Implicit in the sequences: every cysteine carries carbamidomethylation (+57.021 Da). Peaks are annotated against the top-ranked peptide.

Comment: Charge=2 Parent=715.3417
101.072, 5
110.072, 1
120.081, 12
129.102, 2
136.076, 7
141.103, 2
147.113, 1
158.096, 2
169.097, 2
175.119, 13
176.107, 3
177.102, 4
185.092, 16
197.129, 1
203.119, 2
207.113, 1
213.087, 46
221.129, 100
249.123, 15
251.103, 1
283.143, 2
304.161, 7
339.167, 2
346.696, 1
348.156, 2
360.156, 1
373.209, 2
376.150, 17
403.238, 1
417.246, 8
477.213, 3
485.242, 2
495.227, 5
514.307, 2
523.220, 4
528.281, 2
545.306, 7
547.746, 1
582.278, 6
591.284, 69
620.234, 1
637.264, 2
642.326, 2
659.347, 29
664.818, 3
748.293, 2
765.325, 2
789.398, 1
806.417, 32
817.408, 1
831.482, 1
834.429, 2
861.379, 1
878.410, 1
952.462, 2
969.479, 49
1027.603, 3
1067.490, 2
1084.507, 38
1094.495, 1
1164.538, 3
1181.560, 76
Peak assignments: 101.072 -> immonium Q | 120.081 -> immonium F | 136.076 -> immonium Y | 175.119 -> y1 | 185.092 -> internal PD-CO | 213.087 -> internal PD | 221.129 -> a2 | 249.123 -> b2 | 304.161 -> y2 | 360.156 -> internal FPD | 376.150 -> internal PDY | 417.246 -> y3 | 485.242 -> y7++ | 523.220 -> internal FPDY | 528.281 -> y4-NH3 | 545.306 -> y4 | 582.278 -> y9-H2O++ | 591.284 -> y9++ | 637.264 -> internal PDYFN | 642.326 -> y5-NH3 | 659.347 -> y5 | 664.818 -> y10++ | 765.325 -> internal PDYFNQ | 806.417 -> y6 | 952.462 -> y7-NH3 | 969.479 -> y7 | 1067.490 -> y8-NH3 | 1084.507 -> y8 | 1164.538 -> y9-NH3 | 1181.560 -> y9
Leading candidate: TFPDYFNQLER
Confidence in the match: 99%
PTMs: none
Molecular formula: C66H92N16O20
Calculated monoisotopic mass: 1428.6674 Da
Error: +1.0 ppm
Matched intensity: 91%
Protein match: 3-phosphoshikimate 1-carboxyvinyltransferase (aroA, Q7N6D5)
Position in protein: 412-422
Order not shown by the fragments: none

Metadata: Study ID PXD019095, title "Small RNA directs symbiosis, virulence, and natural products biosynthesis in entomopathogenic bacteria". Species: Photorhabdus laumondii. The peptides come from proteins digested with trypsin. The data come from Q Exactive.